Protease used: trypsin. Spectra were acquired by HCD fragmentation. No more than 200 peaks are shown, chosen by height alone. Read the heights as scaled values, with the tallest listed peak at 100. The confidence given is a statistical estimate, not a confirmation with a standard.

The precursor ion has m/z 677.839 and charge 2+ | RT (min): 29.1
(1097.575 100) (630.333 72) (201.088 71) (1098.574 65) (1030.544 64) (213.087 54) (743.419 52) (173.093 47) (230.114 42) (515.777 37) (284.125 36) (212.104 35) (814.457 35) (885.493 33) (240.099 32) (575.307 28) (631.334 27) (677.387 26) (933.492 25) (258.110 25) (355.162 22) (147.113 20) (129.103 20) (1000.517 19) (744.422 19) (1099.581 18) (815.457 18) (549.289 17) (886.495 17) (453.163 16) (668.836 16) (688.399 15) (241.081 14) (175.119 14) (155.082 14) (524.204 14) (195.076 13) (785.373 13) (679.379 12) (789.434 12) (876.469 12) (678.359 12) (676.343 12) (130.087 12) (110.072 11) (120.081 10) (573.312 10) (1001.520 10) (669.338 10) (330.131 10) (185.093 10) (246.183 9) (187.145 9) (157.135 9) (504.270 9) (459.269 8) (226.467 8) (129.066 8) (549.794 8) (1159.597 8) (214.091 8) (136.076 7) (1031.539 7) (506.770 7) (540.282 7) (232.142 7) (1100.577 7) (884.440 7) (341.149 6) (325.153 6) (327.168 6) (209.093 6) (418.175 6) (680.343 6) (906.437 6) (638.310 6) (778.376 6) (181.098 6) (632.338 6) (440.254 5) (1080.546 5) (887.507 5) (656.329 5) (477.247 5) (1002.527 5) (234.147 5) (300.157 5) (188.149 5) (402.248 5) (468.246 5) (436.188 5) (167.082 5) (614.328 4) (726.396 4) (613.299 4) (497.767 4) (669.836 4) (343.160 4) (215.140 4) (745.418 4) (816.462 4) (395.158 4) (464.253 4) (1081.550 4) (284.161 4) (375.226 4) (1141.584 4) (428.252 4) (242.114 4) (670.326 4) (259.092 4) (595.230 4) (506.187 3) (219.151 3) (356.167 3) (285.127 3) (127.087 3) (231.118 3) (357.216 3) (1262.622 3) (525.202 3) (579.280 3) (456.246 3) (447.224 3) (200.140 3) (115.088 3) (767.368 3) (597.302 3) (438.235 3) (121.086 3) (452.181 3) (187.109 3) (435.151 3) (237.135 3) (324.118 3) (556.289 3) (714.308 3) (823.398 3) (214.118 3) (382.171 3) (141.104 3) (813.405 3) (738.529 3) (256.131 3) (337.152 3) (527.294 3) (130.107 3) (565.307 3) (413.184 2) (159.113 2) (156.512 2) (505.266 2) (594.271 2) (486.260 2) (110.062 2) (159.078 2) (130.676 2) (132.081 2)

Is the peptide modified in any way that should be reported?
No, nothing to report.

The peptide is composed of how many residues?
Residue count: 14.

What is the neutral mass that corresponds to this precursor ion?
Take the m/z, subtract 1.00728, multiply what remains by 2, and you get 1353.663 Da.

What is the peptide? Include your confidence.
1. QEPDAALGNGGLGR [99%]

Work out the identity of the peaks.
y1 +R 175.119
y2 +G 232.142
y4 +GL 402.248
y5 +G 459.269
y6 +N 573.312
y7 +G 630.333
y8 +L 743.419
y9 +A 814.457
y10 +A 885.493
y11 +D 1000.517
y12 +P 1097.575
y12²⁺ 549.289
b2 +QE 258.110
b3 +P 355.162
y6-NH3 556.289
y8-NH3 726.396
y12-NH3 1080.546
y12-H2O²⁺ 540.282
b2-H2O 240.099
b2-NH3 241.081
b3-H2O 337.152
b4-H2O 452.181
b4-NH3 453.163
b5-NH3 524.204
a2 230.114
a3 327.168
precursor-H2O²⁺ 668.836
int PD-CO 185.093
int PD 213.087
int PDA 284.125
int PDAAL 468.246
int PD M+1 214.091
a2 M+1 231.118
int PDA M+1 285.127
b3 M+1 356.167
y12²⁺ M+1 549.794
y7 M+1 631.334
y7 M+2 632.338
precursor-H2O²⁺ M+1 669.338
precursor-H2O²⁺ M+2 669.836
y8 M+1 744.422
y9 M+1 815.457
y9 M+2 816.462
y10 M+1 886.495
y11 M+1 1001.520
y11 M+2 1002.527
y12-NH3 M+1 1081.550
y12 M+1 1098.574
y12 M+2 1099.581
y12 M+3 1100.577

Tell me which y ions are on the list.
y1, y2, y4, y5, y6, y7, y8, y9, y10, y11 and y12.

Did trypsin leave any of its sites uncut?
No.